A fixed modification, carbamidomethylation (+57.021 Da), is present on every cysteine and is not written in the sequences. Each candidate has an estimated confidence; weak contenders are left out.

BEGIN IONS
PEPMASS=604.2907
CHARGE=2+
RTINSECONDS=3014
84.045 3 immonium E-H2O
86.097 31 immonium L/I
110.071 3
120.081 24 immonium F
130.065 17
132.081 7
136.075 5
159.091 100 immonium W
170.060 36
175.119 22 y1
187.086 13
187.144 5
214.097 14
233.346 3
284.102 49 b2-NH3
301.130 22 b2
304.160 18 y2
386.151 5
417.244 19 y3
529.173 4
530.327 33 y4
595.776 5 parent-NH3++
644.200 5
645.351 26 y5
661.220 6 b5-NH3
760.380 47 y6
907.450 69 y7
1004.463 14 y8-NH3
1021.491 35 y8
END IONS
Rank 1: WNFDDLLER
Posterior probability: 0.99
Also possible: nothing close
Calculated mass: 1206.5669 Da
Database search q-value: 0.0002
Measured neutral mass: 1206.567 Da

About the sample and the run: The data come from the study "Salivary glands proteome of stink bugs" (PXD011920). Conditions of this sample: material: salivary glands (mature females); extract: soluble protein, trypsin digest. Digestion protease: trypsin. Acquired on Q Exactive Plus.